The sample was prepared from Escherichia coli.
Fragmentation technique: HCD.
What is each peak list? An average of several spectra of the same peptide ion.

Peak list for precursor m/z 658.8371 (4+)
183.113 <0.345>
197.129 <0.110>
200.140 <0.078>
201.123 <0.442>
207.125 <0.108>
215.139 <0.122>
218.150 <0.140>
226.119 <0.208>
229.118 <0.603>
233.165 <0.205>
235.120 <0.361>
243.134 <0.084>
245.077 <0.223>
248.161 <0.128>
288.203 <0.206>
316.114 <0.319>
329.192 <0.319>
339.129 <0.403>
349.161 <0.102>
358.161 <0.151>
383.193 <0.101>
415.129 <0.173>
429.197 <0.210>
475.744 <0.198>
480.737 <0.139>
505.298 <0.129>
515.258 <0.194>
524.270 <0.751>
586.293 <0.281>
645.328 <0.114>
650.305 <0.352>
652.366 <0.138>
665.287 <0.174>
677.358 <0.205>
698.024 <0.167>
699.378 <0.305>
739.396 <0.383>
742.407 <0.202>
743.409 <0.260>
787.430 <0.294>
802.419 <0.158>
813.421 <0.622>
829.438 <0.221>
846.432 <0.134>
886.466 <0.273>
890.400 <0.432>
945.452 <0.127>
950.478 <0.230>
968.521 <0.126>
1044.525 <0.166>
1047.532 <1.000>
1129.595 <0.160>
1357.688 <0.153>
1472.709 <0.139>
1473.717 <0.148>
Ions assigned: 329.192 -> y3 +GPR, 515.258 -> y5 +GE, 586.293 -> y6 +A, 699.378 -> y7 +L, 813.421 -> y8 +N, 950.478 -> y9 +H, 475.744 -> y9²⁺, 1047.532 -> y10 +P, 524.270 -> y10²⁺, 229.118 -> b2 +LD, 358.161 -> b3 +E, 429.197 -> b4 +A, 645.328 -> b17³⁺, 201.123 -> a2, 197.129 -> VP internal, 207.125 -> PH-CO internal, 235.120 -> PH internal, 245.077 -> DE internal, 316.114 -> DEA internal, 349.161 -> PHN internal
Peptide: LDEALWARPAESFVPHNLAGEGPR (probable, 90%)
PTMs: none; Molecular formula: C118H178N34O35; Calculated mass: 2631.3194 Da; Intensity explained: 49%; Organism: Escherichia coli